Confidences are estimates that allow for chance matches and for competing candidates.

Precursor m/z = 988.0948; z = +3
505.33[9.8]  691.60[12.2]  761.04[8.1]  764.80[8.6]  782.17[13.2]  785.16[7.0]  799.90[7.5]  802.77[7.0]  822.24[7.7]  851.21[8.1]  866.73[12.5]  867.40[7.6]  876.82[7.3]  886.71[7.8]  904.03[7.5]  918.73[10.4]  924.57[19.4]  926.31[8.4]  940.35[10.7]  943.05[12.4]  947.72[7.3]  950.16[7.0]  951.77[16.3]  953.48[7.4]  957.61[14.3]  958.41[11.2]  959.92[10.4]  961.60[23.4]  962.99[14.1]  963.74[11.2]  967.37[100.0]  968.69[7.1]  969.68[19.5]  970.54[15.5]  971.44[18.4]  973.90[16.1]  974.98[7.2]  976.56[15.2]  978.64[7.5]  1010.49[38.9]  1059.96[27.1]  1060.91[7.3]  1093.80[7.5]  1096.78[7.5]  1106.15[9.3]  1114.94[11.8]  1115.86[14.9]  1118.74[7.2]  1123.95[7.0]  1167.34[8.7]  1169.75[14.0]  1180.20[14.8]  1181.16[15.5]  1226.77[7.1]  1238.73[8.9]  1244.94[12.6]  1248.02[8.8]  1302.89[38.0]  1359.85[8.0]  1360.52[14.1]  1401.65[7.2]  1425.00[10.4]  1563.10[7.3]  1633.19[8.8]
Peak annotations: y5 (505.33), b14-H2O^2 (761.04), y16^2 (866.73), b8-H2O (926.31), b18^2 (962.99), y20^2 (1059.96), y21^2 (1123.95), y22^2 (1180.20), y11 (1238.73), y23^2 (1244.94), y25^2 (1359.85), b13 (1401.65)
Putative peptide: M[Oxidation]PDDELQVGDDAVHGEEAYALWGDGEK (near certain, 98%)
Molecular formula: C126H184N32O49S
Precursor error: +0.5 ppm
Intensity explained: 16%
Bonds covered: 10 of 26

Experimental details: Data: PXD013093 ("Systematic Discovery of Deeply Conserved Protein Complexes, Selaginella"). Sample from Selaginella moellendorffii. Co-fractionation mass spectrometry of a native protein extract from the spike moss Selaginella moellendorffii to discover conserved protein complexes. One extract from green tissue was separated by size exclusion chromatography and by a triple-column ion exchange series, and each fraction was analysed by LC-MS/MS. Sample conditions: run type: fraction series; material: green tissue; extract: native protein extract, size exclusion chromatography; fraction: SEC fraction 03. The protease here was trypsin. Run on Orbitrap Fusion Lumos. Expect fragment mass errors of up to 0.5 m/z.